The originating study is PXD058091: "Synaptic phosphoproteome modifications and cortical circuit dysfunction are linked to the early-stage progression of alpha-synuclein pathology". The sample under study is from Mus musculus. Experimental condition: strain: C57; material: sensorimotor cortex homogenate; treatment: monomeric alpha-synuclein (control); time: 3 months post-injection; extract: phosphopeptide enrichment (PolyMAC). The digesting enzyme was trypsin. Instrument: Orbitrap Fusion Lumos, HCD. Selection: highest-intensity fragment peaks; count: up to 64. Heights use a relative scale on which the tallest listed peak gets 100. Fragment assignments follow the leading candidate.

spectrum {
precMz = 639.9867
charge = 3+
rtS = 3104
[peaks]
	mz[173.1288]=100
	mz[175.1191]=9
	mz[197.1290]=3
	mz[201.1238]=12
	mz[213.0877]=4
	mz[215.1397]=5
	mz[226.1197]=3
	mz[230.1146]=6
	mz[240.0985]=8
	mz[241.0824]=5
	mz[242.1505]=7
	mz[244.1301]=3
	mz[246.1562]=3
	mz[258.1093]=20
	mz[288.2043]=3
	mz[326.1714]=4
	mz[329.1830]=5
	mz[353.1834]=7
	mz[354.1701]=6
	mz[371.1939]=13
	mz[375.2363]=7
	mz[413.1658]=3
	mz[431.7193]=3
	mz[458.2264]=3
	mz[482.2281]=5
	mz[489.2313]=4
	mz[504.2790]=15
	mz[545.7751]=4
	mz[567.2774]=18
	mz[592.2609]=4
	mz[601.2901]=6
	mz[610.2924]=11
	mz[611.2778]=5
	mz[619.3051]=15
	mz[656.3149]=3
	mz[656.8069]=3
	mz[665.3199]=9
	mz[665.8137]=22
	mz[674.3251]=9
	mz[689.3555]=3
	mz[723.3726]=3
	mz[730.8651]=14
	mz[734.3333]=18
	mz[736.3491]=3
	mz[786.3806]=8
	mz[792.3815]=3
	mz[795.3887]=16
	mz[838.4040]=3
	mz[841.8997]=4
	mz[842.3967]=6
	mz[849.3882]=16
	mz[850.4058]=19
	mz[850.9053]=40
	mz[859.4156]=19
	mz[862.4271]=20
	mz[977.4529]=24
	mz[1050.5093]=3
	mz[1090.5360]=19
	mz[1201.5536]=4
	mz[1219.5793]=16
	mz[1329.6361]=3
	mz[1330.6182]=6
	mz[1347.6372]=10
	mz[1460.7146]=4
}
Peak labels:
  175.1191 y1+ +R
  288.2043 y2+ +L
  375.2363 y3+ +S
  504.2790 y4+ +E
  619.3051 y5+ +D
  734.3333 y6+ +D
  862.4271 y7+ +K
  431.7193 y7++
  977.4529 y8+ +D
  489.2313 y8++
  1090.5360 y9+ +L
  545.7751 y9++
  1219.5793 y10+ +E
  610.2924 y10++
  1347.6372 y11+ +Q
  674.3251 y11++
  1460.7146 y12+ +I
  730.8651 y12++
  795.3887 y13++ +E
  859.4156 y14++ +Q
  201.1238 b2+ +SI
  329.1830 b3+ +Q
  458.2264 b4+ +E
  244.1301 y4-NH3++
  601.2901 y5-H2O+
  1329.6361 y11-H2O+
  1330.6182 y11-NH3+
  665.3199 y11-H2O++
  665.8137 y11-NH3++
  786.3806 y13-H2O++
  850.4058 y14-H2O++
  850.9053 y14-NH3++
  173.1288 a2+
  230.1146 int QE-CO
  240.0985 int QE-H2O
  242.1505 int IQ
  258.1093 int QE
  353.1834 int IQE-H2O
  371.1939 int IQE
Match: SIQEIQELDKDDESLR
Conf.: confident, 99%
Could also be: none
Mods: none | Chemical formula: C79H132N22O33 | Calculated mass: 1916.9327 Da | Precursor mass error: +2.9 ppm | Explained intensity: 82% | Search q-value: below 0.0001 | Order not shown by the fragments: S1-I2